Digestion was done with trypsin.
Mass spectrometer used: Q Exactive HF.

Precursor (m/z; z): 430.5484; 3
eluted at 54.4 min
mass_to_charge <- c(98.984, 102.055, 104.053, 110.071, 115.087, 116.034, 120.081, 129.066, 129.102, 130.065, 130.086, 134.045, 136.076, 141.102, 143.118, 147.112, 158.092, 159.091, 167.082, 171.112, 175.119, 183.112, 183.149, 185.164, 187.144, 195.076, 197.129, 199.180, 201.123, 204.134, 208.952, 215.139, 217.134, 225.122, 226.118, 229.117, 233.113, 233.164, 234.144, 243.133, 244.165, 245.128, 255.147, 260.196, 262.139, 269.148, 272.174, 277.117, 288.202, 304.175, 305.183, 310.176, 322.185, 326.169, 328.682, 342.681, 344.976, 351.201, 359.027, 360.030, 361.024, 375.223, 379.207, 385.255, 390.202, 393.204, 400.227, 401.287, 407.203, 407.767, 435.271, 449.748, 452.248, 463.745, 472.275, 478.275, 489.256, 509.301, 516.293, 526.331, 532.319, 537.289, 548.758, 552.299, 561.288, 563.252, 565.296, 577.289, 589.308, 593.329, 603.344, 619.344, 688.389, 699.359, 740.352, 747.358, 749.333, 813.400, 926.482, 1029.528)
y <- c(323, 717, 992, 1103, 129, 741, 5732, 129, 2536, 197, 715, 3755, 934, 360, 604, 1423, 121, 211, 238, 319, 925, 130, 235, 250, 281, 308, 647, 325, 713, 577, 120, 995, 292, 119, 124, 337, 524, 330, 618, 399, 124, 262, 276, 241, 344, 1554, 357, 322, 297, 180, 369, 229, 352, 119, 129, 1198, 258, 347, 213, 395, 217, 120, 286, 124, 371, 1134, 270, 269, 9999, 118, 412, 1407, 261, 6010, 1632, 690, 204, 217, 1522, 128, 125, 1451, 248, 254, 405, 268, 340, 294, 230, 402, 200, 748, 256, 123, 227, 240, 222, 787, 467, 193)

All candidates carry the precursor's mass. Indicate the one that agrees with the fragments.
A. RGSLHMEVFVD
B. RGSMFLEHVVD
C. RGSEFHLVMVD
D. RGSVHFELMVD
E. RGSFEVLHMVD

RGSVHFELMVD (D). Matched b and y ion counts: 2 for A, 2 for B, 4 for C, 10 for D and 4 for E.

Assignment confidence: high, 99%
Ions assigned: imm. E at 102.055, imm. M at 104.053, imm. H at 110.071, y_1-H2O at 116.034, imm. F at 120.081, y_1 at 134.045, int. EL-CO at 215.139, int. EL-H2O at 225.122, y_2 at 233.113, int. EL at 243.133, b_5(2+) at 269.148, int. FE at 277.117, b_6(2+) at 342.681, int. FEL at 390.202, b_4 at 400.227, b_7(2+) at 407.203, b_8(2+) at 463.745, b_5 at 537.289, b_7 at 813.400, b_8 at 926.482